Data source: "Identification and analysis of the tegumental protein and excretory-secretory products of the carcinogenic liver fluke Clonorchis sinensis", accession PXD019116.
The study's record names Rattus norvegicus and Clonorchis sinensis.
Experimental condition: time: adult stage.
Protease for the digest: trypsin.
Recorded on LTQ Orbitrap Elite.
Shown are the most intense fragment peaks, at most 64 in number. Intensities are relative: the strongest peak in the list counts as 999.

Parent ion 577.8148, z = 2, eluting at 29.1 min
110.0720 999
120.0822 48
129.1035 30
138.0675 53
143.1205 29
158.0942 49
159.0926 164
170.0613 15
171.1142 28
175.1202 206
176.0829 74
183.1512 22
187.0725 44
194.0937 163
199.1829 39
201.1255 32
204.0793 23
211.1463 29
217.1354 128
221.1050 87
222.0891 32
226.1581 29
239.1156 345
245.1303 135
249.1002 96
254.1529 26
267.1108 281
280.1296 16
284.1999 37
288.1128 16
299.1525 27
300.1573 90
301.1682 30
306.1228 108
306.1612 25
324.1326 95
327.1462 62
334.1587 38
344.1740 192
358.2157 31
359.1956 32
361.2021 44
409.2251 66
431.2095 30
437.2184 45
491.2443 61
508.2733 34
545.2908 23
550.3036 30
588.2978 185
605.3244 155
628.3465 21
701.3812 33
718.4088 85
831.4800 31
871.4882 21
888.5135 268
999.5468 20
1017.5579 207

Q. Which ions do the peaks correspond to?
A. 175.1202 y1 +R, 361.2021 y2 +W, 508.2733 y3 +F, 605.3244 y4 +P, 718.4088 y5 +L, 888.5135 y7 +GI, 1017.5579 y8 +E, 267.1108 b2 +HE, 324.1326 b3 +G, 437.2184 b4 +I, 550.3036 b5 +L, 158.0942 y1-NH3, 344.1740 y2-NH3, 491.2443 y3-NH3, 588.2978 y4-NH3, 701.3812 y5-NH3, 871.4882 y7-NH3, 999.5468 y8-H2O, 249.1002 b2-H2O, 306.1228 b3-H2O, 239.1156 a2, 409.2251 a4, 143.1205 GI-CO internal, 171.1142 GI internal, 183.1512 LP-CO internal, 187.0725 EG internal, 211.1463 LP internal, 217.1354 PF-CO internal, 245.1303 PF internal, 284.1999 GIL internal, 300.1573 EGI internal, 306.1612 FW-CO internal, 334.1587 FW internal, 358.2157 LPF internal, 431.2095 PFW internal, 110.0720 imm. H, 120.0822 imm. F, 159.0926 imm. W

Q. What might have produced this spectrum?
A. {"HEGILPFWR": "firm, 99%"}